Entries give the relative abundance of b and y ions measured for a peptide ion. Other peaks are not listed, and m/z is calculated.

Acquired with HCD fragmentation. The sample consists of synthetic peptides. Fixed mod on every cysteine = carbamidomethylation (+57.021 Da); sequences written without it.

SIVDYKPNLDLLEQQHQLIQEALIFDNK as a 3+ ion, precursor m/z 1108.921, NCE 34
147.113 15 y1
201.123 100 b2
261.156 74 y2
300.192 21 b3
376.183 41 y3
415.219 60 b4
523.251 82 y4
573.295 2 b10(2+)
578.282 19 b5
629.838 2 b11(2+)
636.335 32 y5
706.377 6 b6
749.419 21 y6
784.925 5 y13(2+)
803.430 4 b7
820.456 21 y7
912.984 1 y15(2+)
917.473 5 b8
947.489 5 b16(2+)
949.499 12 y8
977.505 2 y16(2+)
1011.518 12 b17(2+)
1030.557 4 b9
1034.047 3 y17(2+)
1068.060 8 b18(2+)
1077.557 21 y9
1090.589 2 y18(2+)
1124.602 10 b19(2+)
1145.584 12 b10
1190.642 22 y10
1253.153 6 b21(2+)
1258.668 8 b11
1288.671 12 b22(2+)
1303.726 21 y11
1310.193 21 y22(2+)
1345.213 4 b23(2+)
1371.752 4 b12
1374.240 4 y23(2+)
1401.755 3 b24(2+)
1431.784 19 y12
1500.794 4 b13
1568.843 9 y13
1696.902 3 y14
1756.912 5 b15
1824.960 2 y15

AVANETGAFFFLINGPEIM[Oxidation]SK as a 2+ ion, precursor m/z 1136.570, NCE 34
147.113 81 y1
171.113 82 b2
242.150 68 b3
381.180 75 y3
485.235 59 b5
494.264 50 y4
720.360 51 y6
777.381 100 y7
891.424 86 y8
1117.592 55 y10
1155.547 46 b11
1264.661 58 y11
1411.729 65 y12

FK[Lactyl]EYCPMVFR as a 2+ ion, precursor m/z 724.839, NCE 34
175.119 50 y1
322.187 28 y2
348.192 67 b2
421.256 11 y3
477.234 46 b3
552.296 4 y4
640.298 5 b4
649.349 100 y5

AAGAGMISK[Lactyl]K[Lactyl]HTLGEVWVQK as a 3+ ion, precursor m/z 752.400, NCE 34
143.081 61 b2
147.113 87 y1
200.103 100 b3
275.171 42 y2
374.240 14 y3
560.319 34 y4
659.388 21 y5
842.457 67 y13(2+)
845.452 18 y7
898.999 46 y14(2+)
993.030 26 y16(2+)
1059.583 40 y9
1196.642 34 y10

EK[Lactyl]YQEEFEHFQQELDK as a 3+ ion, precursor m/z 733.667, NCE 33
147.113 82 y1
262.140 96 y2
330.166 72 b2
375.224 51 y3
493.229 9 b3
504.266 28 y4
522.759 31 y8(2+)
587.280 14 y9(2+)
632.325 29 y5
660.815 25 y10(2+)
725.336 39 y11(2+)
760.384 36 y6
789.857 66 y12(2+)
853.886 36 y13(2+)
907.452 90 y7
935.418 100 y14(2+)
1044.511 76 y8
1173.553 41 y9
1320.622 27 y10
1449.664 16 y11
1578.707 28 y12

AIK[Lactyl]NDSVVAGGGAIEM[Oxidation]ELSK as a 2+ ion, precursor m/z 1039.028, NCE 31
147.113 43 y1
185.128 27 b2
234.145 50 y2
347.229 8 y3
385.245 100 b3
476.271 5 y4
614.314 44 b5
623.307 5 y5
701.346 21 b6
800.415 23 b7
801.396 89 b16(2+)
865.434 37 y7
936.471 38 y8
965.975 30 b19(2+)
993.492 34 y9
1050.514 9 y10
1107.535 78 y11
1141.585 5 b12
1178.572 85 y12
1277.641 72 y13
1463.741 8 y15
1692.811 7 y17